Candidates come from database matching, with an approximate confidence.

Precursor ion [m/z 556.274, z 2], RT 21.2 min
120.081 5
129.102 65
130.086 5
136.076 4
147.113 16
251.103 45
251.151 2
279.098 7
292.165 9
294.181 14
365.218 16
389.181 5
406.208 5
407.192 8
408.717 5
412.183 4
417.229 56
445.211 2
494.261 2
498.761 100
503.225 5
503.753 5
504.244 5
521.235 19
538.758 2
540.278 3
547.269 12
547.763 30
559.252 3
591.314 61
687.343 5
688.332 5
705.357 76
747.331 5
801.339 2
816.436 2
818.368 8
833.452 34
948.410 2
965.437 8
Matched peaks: y1+ +K (147.113), y2+ +F (294.181), y3+ +A (365.218), y4+ +E (494.261), y5+ +P (591.314), y6+ +N (705.357), y7+ +K (833.452), y7++ (417.229), y8++ +Y (498.761), b2+ +DY (279.098), b3+ +K (407.192), b4+ +N (521.235), b6+ +PE (747.331), b7+ +A (818.368), b8+ +F (965.437), y1-H2O+ (129.102), y1-NH3+ (130.086), y6-H2O+ (687.343), y6-NH3+ (688.332), y7-NH3++ (408.717), b3-H2O+ (389.181), b4-H2O+ (503.225), b7-NH3+ (801.339), b8-NH3+ (948.410), a2+ (251.103), precursor-H2O++ (547.269), precursor-NH3++ (547.763), internal-YK (292.165), internal-YKN (406.208), internal-NPEA (412.183), internal-PEAF (445.211), immonium F (120.081), immonium Y (136.076)
Sequence: DYKNPEAFK (confidence 0.99)
Molecular formula: C51H74N12O16
Calculated mass: 1110.5346 Da
Intensity explained: 97%
Bonds covered: 8 of 8
Neutral mass: 1110.533 Da
Order not shown by the fragments: none

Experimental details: Recorded for this sample: run type: standard. MS2 fragmentation method: HCD. The peptides are synthetic standards.